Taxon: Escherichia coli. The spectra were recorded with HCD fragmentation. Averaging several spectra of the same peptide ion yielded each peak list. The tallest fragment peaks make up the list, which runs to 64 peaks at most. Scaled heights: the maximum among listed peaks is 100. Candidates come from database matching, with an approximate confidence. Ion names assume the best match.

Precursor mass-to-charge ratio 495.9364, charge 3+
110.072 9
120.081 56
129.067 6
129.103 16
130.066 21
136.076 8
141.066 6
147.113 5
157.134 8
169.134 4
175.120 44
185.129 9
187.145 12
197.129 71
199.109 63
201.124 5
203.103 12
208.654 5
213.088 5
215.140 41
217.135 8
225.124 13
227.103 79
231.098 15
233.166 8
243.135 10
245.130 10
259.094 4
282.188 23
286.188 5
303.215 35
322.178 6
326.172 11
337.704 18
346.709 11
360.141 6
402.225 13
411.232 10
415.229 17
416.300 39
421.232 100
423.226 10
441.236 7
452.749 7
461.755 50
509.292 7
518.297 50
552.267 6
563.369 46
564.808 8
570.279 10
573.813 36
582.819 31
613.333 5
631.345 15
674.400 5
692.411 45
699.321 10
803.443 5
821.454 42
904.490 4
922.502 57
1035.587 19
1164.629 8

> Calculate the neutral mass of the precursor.
First m/z − 1.00728, then × 3: 1484.787 Da.

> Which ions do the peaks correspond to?
120.081 = immonium F, 175.120 = y1, 187.145 = internal LT-CO, 197.129 = a2, 199.109 = internal PE-CO, 203.103 = internal TE-CO, 208.654 = y3²⁺, 213.088 = internal TE-H2O, 215.140 = internal LT, 225.124 = b2, 227.103 = internal PE, 231.098 = internal TE, 243.135 = internal EL, 259.094 = internal EE, 282.188 = y4²⁺, 286.188 = y2-NH3, 303.215 = y2, 322.178 = b3, 337.704 = y5-H2O²⁺, 346.709 = y5²⁺, 360.141 = internal TEE, 402.225 = y6-H2O²⁺, 411.232 = y6²⁺, 416.300 = y3, 421.232 = y10³⁺, 441.236 = internal PELT, 452.749 = y7-H2O²⁺, 461.755 = y7²⁺, 509.292 = y8-H2O²⁺, 518.297 = y8²⁺, 563.369 = y4, 570.279 = internal PELTE, 573.813 = y9-H2O²⁺, 582.819 = y9²⁺, 631.345 = y10²⁺, 674.400 = y5-H2O, 692.411 = y5, 699.321 = internal PELTEE, 803.443 = y6-H2O, 821.454 = y6, 904.490 = y7-H2O, 922.502 = y7, 1035.587 = y8, 1164.629 = y9

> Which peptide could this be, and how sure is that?
E(-18.01)LPELTEEFIKR
Confidence: very strong, 99%